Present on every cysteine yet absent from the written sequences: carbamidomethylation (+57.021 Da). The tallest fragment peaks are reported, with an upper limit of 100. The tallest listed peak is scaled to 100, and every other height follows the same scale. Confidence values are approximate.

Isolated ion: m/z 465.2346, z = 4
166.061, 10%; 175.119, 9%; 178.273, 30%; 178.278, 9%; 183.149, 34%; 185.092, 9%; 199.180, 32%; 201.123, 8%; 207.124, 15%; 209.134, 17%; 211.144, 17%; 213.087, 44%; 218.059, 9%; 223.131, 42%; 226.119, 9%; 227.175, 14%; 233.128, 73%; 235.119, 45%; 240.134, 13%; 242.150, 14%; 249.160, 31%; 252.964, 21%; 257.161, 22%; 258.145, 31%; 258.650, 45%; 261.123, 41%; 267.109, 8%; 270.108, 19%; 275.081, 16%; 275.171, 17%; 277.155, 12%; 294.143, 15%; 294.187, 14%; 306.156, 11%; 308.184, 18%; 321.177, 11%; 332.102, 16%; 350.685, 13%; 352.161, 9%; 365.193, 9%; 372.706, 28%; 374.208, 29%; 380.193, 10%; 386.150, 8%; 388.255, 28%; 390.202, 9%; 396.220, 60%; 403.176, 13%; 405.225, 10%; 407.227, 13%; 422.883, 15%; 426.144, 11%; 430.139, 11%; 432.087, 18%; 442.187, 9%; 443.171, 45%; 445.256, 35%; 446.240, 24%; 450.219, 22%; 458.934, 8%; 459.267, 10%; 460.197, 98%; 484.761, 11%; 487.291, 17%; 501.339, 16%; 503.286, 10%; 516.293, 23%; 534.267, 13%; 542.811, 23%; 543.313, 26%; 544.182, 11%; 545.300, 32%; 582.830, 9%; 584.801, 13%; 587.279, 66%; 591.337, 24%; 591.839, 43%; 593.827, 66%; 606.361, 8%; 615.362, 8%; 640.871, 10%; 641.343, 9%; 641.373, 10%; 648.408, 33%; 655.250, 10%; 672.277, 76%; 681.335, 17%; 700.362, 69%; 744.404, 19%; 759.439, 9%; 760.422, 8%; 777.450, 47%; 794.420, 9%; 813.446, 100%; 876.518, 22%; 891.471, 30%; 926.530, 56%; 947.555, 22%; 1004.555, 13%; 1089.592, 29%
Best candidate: KNCGPDPYIIIHESSK
Est. probability: 99%
PTMs: only the fixed ones
Molecular formula: C81H128N22O26S
Intensity explained: 39%
Bonds covered: 10 of 15
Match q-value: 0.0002
Source protein: Minichromosome maintenance protein 5 (MCM5, P29496)
Order not shown by the fragments: K1-C3, P5-D6, S14-K16
Labelled peaks: 813.446 -> y7+, 460.197 -> b4+, 672.277 -> b6+, 700.362 -> y6+, 593.827 -> y10++, 587.279 -> y5+, 396.220 -> y10+++, 926.530 -> y8+, 443.171 -> b4-NH3+, 545.300 -> y9++, 1089.592 -> y9+, 374.208 -> PYI internal, 450.219 -> y4+, 270.108 -> GPD internal, 487.291 -> PYII internal, 332.102 -> NCG internal, 294.143 -> y5++, 350.685 -> y6++, 403.176 -> b3+, 407.227 -> y7++, 430.139 -> CGPD internal, 321.177 -> y3+, 380.193 -> IHE internal, 655.250 -> b6-NH3+, 442.187 -> b4-H2O+, 226.119 -> b2-NH3+, 386.150 -> b3-NH3+

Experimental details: Origin (species): Saccharomyces cerevisiae. Crosslinking mass spectrometry was used to check the 3D organisation of the phosphorylated MCM2-7 double hexamer bound to Sld3-Sld7, especially the flexible Sld3/7 regions, in support of cryo-EM models. A single BS3-crosslinked preparation was digested and fractionated by size exclusion chromatography, and each fraction was analysed by LC-MS/MS, with some fractions injected twice. BS3-crosslinked complex, glycerol gradient purified, acetone precipitated, reduced, alkylated, LysC/trypsin digested, C18 StageTip desalted, Superdex 30 SEC fractionated; nanoLC-MS/MS on Orbitrap Fusion Lumos. Conditions of this sample: run type: fraction series; material: purified MCM2-7 double hexamer-Sld3/Sld7 protein complex; treatment: BS3 crosslinking; dose: 5 mM BS3; extract: tryptic peptides, size exclusion enriched crosslinked peptides; fraction: SEC fraction 10. Peptides were generated by digestion with trypsin. The mass spectrometer used for acquisition was Orbitrap Fusion Lumos.